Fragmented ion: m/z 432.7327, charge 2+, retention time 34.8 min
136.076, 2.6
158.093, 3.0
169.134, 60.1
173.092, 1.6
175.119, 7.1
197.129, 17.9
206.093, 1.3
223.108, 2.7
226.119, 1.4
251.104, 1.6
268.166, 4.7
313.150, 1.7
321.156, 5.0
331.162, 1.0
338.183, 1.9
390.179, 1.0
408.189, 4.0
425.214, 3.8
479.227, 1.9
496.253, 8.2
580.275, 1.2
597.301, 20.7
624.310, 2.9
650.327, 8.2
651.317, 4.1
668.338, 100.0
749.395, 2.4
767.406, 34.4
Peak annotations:
175.12	y1+ +R
338.18	y2+ +Y
425.21	y3+ +S
496.25	y4+ +A
597.30	y5+ +T
668.34	y6+ +A
767.41	y7+ +V
197.13	b2+ +PV
268.17	b3+ +A
158.09	y1-NH3+
321.16	y2-NH3+
408.19	y3-NH3+
479.23	y4-NH3+
580.28	y5-NH3+
650.33	y6-H2O+
651.32	y6-NH3+
749.40	y7-H2O+
169.13	a2+
173.09	int AT
223.11	int SY-CO
251.10	int SY
331.16	int ATAS
136.08	immonium Y
Proposed peptide: PVATASYR, probability 99%
Precursor error: +0.8 ppm
Intensity explained: 97%
Backbone bonds with an ion: 7 of 7
Protein match: DNA-directed RNA polymerases I and III subunit RPAC1 (POLR1C, O15160)
Location: 227-234
Protein's organism: Homo sapiens
Neutral mass: 863.451 Da

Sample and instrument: The sample material stems from Homo sapiens. Fragment ions were generated by HCD.